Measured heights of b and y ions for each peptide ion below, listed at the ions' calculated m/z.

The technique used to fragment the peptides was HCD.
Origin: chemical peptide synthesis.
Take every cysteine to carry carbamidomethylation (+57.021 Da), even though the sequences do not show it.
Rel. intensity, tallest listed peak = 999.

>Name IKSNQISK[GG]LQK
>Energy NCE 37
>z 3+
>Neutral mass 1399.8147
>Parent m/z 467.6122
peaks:
1159.643 <30> [y9] 1013.574 <40> [b8] 958.568 <20> [y7] 830.509 <160> [y6] 771.436 <50> [b7]
717.425 <999> [y5] 684.404 <60> [b6] 644.373 <60> [y10^2+] 630.393 <230> [y4] 571.320 <410> [b5]
443.261 <340> [b4] 388.255 <390> [y3] 329.218 <60> [b3] 286.164 <50> [b5^2+] 275.171 <270> [y2]
242.186 <150> [b2] 147.113 <230> [y1]

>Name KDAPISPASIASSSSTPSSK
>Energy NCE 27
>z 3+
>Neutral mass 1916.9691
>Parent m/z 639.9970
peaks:
1138.559 <50> [y12] 1051.578 <140> [b11] 980.541 <240> [b10] 938.443 <460> [y10] 867.405 <999> [y9]
802.412 <10> [y17^2+] 780.373 <430> [y8] 697.344 <20> [y15^2+] 693.341 <430> [y7] 656.841 <10> [b14^2+]
653.828 <70> [y14^2+] 612.335 <260> [b6] 606.309 <260> [y6] 569.809 <110> [b12^2+] 526.293 <330> [b11^2+]
525.303 <110> [b5] 519.277 <140> [y5] 490.774 <160> [b10^2+] 434.232 <160> [b9^2+] 418.230 <360> [y4]
412.219 <20> [b4] 390.716 <30> [b8^2+] 355.198 <20> [b7^2+] 321.177 <20> [y3] 315.166 <70> [b3]
244.129 <10> [b2] 234.145 <20> [y2] 147.113 <20> [y1]

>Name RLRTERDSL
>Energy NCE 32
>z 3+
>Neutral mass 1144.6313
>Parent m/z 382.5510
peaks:
720.352 <529> [y6] 619.305 <294> [y5] 495.272 <764> [y8^2+] 490.262 <940> [y4] 464.260 <294> [b7^2+]
438.730 <940> [y7^2+] 406.746 <235> [b6^2+] 328.696 <411> [b5^2+] 270.192 <411> [b2] 264.174 <59> [b4^2+]
219.134 <176> [y2] 213.650 <353> [b3^2+] 132.102 <999> [y1]

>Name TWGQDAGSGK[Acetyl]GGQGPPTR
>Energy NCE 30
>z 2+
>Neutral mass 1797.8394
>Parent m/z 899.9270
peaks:
1511.720 <440> [y16] 1454.698 <60> [y15] 1329.582 <20> [b14] 1326.640 <509> [y14] 1272.560 <20> [b13]
1211.613 <519> [y13] 1140.576 <999> [y12] 1083.554 <370> [y11] 996.522 <500> [y10] 939.501 <160> [y9]
849.403 <50> [y17^2+] 803.332 <20> [b8] 769.395 <709> [y8] 756.363 <140> [y16^2+] 727.853 <20> [y15^2+]
712.374 <180> [y7] 663.823 <20> [y14^2+] 655.352 <100> [y6] 606.310 <50> [y13^2+] 588.241 <80> [b5]
527.294 <490> [y5] 473.214 <70> [b4] 470.272 <390> [y4] 373.219 <90> [y3] 345.156 <80> [b3]
288.134 <500> [b2] 175.119 <80> [y1]

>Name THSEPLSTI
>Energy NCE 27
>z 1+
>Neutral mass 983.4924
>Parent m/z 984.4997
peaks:
853.405 <220> [b8] 752.357 <180> [b7] 665.325 <220> [b6] 530.318 <999> [y5] 455.188 <699> [b4]
326.146 <110> [b3] 239.114 <350> [b2]

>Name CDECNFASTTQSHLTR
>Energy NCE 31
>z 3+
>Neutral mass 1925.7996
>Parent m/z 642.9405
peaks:
1362.676 <40> [y12] 1248.633 <50> [y11] 1101.565 <470> [y10] 1030.528 <999> [y9] 943.496 <420> [y8]
897.287 <40> [b7] 883.892 <100> [y15^2+] 842.448 <589> [y7] 826.249 <110> [b6] 761.857 <330> [y13^2+]
741.400 <569> [y6] 681.842 <240> [y12^2+] 679.181 <280> [b5] 624.820 <350> [y11^2+] 613.342 <779> [y5]
565.138 <170> [b4] 551.286 <719> [y10^2+] 526.310 <380> [y4] 515.767 <599> [y9^2+] 472.251 <260> [y8^2+]
421.728 <280> [y7^2+] 405.107 <619> [b3] 389.251 <310> [y3] 307.174 <50> [y5^2+] 276.167 <300> [y2]
276.065 <759> [b2] 263.658 <40> [y4^2+] 175.119 <130> [y1]

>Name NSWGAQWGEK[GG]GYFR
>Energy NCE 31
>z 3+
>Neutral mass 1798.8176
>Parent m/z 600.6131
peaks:
1412.671 <40> [y11] 1284.612 <40> [y9] 1156.553 <450> [y8] 970.474 <999> [y7] 913.453 <280> [y6]
843.395 <40> [y13^2+] 799.879 <370> [y12^2+] 784.410 <310> [y5] 706.839 <619> [y11^2+] 678.328 <180> [y10^2+]
642.810 <90> [y9^2+] 578.780 <360> [y8^2+] 542.272 <739> [y4] 485.741 <160> [y7^2+] 485.251 <130> [y3]
457.230 <60> [y6^2+] 392.709 <120> [y5^2+] 388.162 <150> [b3] 322.187 <170> [y2] 202.082 <360> [b2]
175.119 <260> [y1]

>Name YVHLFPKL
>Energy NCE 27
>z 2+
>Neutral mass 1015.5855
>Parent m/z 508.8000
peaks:
885.498 <110> [b7] 853.529 <40> [y7] 757.403 <160> [b6] 754.461 <400> [y6] 660.350 <440> [b5]
617.402 <170> [y5] 513.282 <220> [b4] 504.318 <180> [y4] 443.253 <200> [b7^2+] 427.268 <130> [y7^2+]
400.198 <330> [b3] 379.205 <30> [b6^2+] 377.734 <999> [y6^2+] 357.250 <280> [y3] 263.139 <120> [b2]
260.197 <110> [y2] 132.102 <220> [y1]